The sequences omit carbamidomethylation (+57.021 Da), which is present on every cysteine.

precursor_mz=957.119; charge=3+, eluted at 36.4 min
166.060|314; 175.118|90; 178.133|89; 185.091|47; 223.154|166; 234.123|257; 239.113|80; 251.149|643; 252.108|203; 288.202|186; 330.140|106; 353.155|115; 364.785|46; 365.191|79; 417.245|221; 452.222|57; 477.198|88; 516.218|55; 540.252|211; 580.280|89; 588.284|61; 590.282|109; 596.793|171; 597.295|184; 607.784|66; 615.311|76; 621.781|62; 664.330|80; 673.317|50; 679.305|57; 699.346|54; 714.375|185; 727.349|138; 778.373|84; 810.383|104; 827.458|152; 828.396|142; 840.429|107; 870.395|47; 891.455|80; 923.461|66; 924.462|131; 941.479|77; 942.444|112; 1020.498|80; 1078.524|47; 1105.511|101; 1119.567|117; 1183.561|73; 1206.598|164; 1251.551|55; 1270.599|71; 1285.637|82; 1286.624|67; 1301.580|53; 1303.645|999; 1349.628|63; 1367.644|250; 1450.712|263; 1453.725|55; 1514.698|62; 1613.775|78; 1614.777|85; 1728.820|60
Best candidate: IHNSQFITHNYFPSYEIVM[Oxidation]DELR
How sure: 99%
Modifications: oxidation on M19 | Chemical formula: C130H189N33O39S | Calculated monoisotopic mass: 2868.3541 Da | Matched intensity: 70% | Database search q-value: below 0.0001 | Protein: GSCFA domain-containing protein (Fjoh_1897, A5FIN8) | Location: 215-237 | Taxon: Flavobacterium johnsoniae | Measured neutral mass: 2868.335 Da
Peak labels:
mz,ion
175.12,y1
288.20,y2
417.25,y3
679.31,y5
778.37,y6
891.46,y7
1020.50,y8
1183.56,y9
1270.60,y10
1367.64,y11
251.15,b2
365.19,b3
452.22,b4
580.28,b5
727.35,b6
840.43,b7
941.48,b8
596.79,b10++
615.31,y5-CH4SO
714.38,y6-CH4SO
827.46,y7-CH4SO
1119.57,y9-CH4SO
1206.60,y10-CH4SO
1303.65,y11-CH4SO
1349.63,y11-H2O
1450.71,y12-CH4SO
1613.78,y13-CH4SO
923.46,b8-H2O
924.46,b8-NH3
588.28,b10-NH3++
223.15,a2
330.14,int. NSQ
353.16,int. THN
477.20,int. PSYE
516.22,int. THNY
590.28,int. PSYEI
597.30,b10++ M+1
1614.78,y13-CH4SO M+1

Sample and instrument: Derived from Flavobacterium johnsoniae UW101. Sample conditions: strain: UW101; material: soluble fraction; extract: SDS-PAGE gel bands, trypsin digest. Proteolytic enzyme: trypsin. Instrument = Orbitrap Fusion Lumos.